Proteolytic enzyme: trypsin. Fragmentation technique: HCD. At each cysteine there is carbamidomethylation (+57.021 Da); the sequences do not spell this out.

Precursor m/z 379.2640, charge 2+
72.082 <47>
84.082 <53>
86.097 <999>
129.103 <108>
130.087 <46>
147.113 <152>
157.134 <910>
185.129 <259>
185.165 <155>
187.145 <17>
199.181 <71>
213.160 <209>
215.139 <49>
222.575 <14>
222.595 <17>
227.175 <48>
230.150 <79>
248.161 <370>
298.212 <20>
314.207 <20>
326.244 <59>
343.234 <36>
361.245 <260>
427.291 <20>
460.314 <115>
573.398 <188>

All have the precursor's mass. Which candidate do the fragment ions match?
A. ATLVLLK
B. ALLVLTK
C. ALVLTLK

Choice B, ALLVLTK.

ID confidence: 0.99
Matched peaks: 72.082 = imm V | 84.082 = imm K-NH3 | 86.097 = imm L/I | 129.103 = y1-H2O | 130.087 = y1-NH3 | 147.113 = y1 | 157.134 = a2 | 185.129 = b2 | 185.165 = LV-CO internal | 187.145 = LT-CO internal | 199.181 = LL-CO internal | 213.160 = LV internal | 215.139 = LT internal | 227.175 = LL internal | 230.150 = y2-H2O | 248.161 = y2 | 298.212 = b3 | 314.207 = VLT internal | 326.244 = LLV internal | 343.234 = y3-H2O | 361.245 = y3 | 427.291 = LVLT internal | 460.314 = y4 | 573.398 = y5